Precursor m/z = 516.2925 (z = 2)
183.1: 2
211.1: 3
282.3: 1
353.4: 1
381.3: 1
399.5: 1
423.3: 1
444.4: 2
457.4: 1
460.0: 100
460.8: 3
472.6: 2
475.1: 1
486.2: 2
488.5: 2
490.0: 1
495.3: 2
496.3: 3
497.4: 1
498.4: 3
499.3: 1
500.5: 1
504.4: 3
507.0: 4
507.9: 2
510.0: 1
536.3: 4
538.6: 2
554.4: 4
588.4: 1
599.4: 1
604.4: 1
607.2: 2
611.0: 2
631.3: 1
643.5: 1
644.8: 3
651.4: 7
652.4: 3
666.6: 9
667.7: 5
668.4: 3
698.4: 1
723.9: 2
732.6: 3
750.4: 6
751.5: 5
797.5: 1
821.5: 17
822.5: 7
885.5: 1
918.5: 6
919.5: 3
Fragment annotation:
mz,ion
536.3,y4
651.4,y5
750.4,y6
821.5,y7
918.5,y8
460.0,y8^2
211.1,b2
496.3,b5
183.1,a2
652.4,y5 M+1
822.5,y7 M+1
919.5,y8 M+1
Sequences that fit:
1) LPAVDLFEK (prob. 0.99)
Elemental formula: C49H78N10O14 | Precursor mass error: +0.5 ppm | Explained intensity: 65% | Bonds covered: 5 of 8 | From protein: Peroxiredoxin-5 (CGI_10027917, K1R7F8) | Position in protein: 9-17 | Observed mass: 1030.570 Da

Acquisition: Sample origin: Magallana gigas. Protease for the digest: trypsin. MS2 resolution: low (0.5 m/z tolerance).